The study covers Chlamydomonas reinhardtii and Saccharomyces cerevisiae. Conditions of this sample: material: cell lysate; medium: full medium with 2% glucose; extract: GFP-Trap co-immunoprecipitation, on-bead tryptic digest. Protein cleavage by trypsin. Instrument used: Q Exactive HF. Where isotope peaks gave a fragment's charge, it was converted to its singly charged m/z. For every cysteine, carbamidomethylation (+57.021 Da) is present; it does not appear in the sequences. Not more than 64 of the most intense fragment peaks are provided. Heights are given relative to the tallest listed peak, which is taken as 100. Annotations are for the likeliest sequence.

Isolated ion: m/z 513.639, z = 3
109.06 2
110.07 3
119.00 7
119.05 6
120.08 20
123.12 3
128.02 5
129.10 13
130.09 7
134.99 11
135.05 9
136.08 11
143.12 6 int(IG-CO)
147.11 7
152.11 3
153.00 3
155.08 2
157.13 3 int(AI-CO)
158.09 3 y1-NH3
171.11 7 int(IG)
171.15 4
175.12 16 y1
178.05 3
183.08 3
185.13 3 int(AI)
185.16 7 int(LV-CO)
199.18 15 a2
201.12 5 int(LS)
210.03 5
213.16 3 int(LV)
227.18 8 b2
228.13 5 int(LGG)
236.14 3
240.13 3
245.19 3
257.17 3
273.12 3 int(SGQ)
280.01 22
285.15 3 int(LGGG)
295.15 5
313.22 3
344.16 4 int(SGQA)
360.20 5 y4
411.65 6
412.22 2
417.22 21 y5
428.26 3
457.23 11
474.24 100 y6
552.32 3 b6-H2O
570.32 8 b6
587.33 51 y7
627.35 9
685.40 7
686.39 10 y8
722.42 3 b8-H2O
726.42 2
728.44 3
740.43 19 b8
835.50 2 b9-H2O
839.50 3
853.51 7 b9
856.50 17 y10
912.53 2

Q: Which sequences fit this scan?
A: ILSGQAIGLVLGGGGAR [0.99]

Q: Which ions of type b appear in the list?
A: b2, b6, b8 and b9.

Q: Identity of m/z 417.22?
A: m/z 417.22 is labelled y5, which refers to the last 5 residues (GGGAR), charge 1+.

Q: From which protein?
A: Lysophospholipase NTE1 (NTE1, Q04958, Saccharomyces cerevisiae), residues 1365 to 1381.

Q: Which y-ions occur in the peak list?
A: y1, y4, y5, y6, y7, y8 and y10.